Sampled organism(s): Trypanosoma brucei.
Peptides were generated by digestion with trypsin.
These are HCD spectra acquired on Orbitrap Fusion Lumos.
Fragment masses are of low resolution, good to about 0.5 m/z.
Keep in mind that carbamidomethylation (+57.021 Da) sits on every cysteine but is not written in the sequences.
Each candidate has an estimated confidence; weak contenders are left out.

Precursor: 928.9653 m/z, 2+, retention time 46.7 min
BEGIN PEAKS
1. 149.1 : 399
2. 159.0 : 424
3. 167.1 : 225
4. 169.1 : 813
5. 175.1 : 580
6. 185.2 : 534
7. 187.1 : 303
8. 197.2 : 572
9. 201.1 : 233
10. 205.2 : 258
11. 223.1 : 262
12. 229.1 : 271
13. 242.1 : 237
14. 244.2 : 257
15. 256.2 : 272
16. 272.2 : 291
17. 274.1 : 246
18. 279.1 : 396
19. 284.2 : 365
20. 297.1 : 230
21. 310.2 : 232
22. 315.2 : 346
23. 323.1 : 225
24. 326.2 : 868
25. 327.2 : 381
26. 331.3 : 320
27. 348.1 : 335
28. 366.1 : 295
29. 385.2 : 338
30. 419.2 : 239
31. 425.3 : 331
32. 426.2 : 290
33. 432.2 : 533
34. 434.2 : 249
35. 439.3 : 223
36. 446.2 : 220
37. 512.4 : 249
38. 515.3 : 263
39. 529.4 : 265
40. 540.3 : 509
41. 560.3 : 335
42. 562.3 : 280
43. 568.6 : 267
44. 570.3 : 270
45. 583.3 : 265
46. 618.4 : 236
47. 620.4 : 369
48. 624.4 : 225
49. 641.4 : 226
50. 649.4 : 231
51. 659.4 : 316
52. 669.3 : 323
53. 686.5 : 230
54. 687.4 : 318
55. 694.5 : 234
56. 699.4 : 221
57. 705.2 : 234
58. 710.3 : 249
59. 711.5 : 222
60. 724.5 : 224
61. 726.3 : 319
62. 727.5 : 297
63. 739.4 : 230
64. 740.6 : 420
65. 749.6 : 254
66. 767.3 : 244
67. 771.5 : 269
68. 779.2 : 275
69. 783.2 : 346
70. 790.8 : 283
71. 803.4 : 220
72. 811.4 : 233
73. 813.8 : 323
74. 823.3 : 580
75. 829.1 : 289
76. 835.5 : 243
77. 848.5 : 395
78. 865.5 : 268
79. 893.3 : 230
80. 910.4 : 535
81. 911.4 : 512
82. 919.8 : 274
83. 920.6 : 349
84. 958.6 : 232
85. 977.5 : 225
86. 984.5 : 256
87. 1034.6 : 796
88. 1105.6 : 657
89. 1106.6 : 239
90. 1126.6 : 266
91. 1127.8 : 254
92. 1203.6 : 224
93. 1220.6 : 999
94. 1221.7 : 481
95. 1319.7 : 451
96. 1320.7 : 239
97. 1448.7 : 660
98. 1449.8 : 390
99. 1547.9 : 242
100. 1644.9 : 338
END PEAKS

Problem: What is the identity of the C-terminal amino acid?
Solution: The residue is arginine (R).

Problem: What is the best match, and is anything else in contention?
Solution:
1) LVPVEVDAGEVEGEGTTR: 99%

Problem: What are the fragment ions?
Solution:
y1 175.1
y4 434.2
y6 620.4
y8 848.5
y9 977.5
y10 1034.6
y11 1105.6
y12 1220.6
y13 1319.7
y14 1448.7
y15 1547.9
y16 1644.9
y16++ 823.3
b3 310.2
y12-NH3 1203.6
a2 185.2
a7 724.5
y11 isotope 1106.6
y12 isotope 1221.7
y13 isotope 1320.7
y14 isotope 1449.8

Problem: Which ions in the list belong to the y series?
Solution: y1, y4, y6, y8, y9, y10, y11, y12, y13, y14, y15 and y16.